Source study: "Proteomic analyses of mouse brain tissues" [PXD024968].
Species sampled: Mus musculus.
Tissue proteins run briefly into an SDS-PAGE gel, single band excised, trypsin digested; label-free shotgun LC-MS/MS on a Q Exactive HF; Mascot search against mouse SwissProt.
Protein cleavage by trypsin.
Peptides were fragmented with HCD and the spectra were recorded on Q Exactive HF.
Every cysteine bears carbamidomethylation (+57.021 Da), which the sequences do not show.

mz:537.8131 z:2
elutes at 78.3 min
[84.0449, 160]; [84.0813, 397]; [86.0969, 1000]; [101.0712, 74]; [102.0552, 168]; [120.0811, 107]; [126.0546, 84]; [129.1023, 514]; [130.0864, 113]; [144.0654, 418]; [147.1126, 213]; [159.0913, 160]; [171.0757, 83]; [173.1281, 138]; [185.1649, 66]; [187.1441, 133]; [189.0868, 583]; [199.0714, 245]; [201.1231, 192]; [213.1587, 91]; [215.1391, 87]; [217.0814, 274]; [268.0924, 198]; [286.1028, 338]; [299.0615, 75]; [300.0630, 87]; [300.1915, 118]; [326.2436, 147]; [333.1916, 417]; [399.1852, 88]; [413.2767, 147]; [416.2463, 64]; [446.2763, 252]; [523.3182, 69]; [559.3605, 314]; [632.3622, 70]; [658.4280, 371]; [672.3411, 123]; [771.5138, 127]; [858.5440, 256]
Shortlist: {"DTSLVILWK": "99%"}
Mods: none; Mass error: -0.4 ppm; Matched intensity: 77%; Backbone bonds with an ion: 7 of 8; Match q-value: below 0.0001; Protein: Myomesin 2 (Myom2, Q14BI5); Species: Mus musculus; Observed mass: 1073.612 Da; Residues the ladder does not order: D1-T2
Annotation:
[84.0449, 160] <?>; [84.0813, 397] <imm. K-NH3>; [86.0969, 1000] <imm. L/I>; [101.0712, 74] <?>; [102.0552, 168] <?>; [120.0811, 107] <?>; [126.0546, 84] <?>; [129.1023, 514] <y1-H2O>; [130.0864, 113] <y1-NH3>; [144.0654, 418] <?>; [147.1126, 213] <y1>; [159.0913, 160] <imm. W>; [171.0757, 83] <?>; [173.1281, 138] <int. SL-CO>; [185.1649, 66] <int. LV-CO>; [187.1441, 133] <?>; [189.0868, 583] <a2>; [199.0714, 245] <b2-H2O>; [201.1231, 192] <int. SL>; [213.1587, 91] <int. LV>; [215.1391, 87] <?>; [217.0814, 274] <b2>; [268.0924, 198] <?>; [286.1028, 338] <b3-H2O>; [299.0615, 75] <?>; [300.0630, 87] <?>; [300.1915, 118] <int. SLV>; [326.2436, 147] <int. LVI>; [333.1916, 417] <y2>; [399.1852, 88] <b4-H2O>; [413.2767, 147] <int. SLVI>; [416.2463, 64] <?>; [446.2763, 252] <y3>; [523.3182, 69] <?>; [559.3605, 314] <y4>; [632.3622, 70] <?>; [658.4280, 371] <y5>; [672.3411, 123] <?>; [771.5138, 127] <y6>; [858.5440, 256] <y7>